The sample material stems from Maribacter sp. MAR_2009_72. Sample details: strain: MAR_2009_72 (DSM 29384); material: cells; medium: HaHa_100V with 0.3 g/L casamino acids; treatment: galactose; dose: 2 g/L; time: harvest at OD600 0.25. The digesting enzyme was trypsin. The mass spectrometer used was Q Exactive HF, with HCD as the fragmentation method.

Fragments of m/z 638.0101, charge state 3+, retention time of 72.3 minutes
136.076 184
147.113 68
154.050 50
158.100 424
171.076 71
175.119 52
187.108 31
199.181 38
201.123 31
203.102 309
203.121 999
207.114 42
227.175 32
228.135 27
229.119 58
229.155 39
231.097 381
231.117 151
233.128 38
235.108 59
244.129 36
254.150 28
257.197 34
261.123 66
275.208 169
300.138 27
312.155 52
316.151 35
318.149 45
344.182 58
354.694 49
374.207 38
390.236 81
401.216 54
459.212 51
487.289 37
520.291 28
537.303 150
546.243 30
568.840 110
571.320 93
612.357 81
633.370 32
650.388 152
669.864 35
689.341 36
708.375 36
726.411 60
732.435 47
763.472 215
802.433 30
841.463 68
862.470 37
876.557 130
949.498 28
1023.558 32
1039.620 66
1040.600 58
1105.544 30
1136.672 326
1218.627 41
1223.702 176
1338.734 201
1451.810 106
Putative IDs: {"MVSE(me)LDSPYILLFDKK": 0.90}
Mods: methylation on E4
Molecular formula: C89H142N18O26S
Calculated mass: 1911.0063 Da
Mass error: +1.1 ppm
Explained intensity: 76%
Cleavages seen: 14 of 15
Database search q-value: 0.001
Observed mass: 1911.008 Da
Fragment assignments: 136.08 imm(Y), 147.11 y1, 187.11 y3-NH3^2, 199.18 internal IL-CO, 201.12 internal LD-CO, 203.10 internal SE(me)-CO, 203.12 a2, 227.18 internal IL, 229.12 internal LD, 231.10 internal SE(me), 231.12 b2, 233.13 internal PY-CO, 244.13 internal DK, 257.20 y2-H2O, 261.12 internal PY, 275.21 y2, 300.14 b3-H2O, 316.15 internal LDS, 318.15 b3, 344.18 internal SE(me)L, 374.21 internal PYI, 390.24 y3, 459.21 internal SE(me)LD, 487.29 internal PYIL, 537.30 y4, 568.84 y9^2, 612.36 y10^2, 650.39 y5, 669.86 y11^2, 726.41 y12^2, 763.47 y6, 841.46 y14^2, 876.56 y7, 1039.62 y8, 1136.67 y9, 1223.70 y10, 1338.73 y11, 1451.81 y12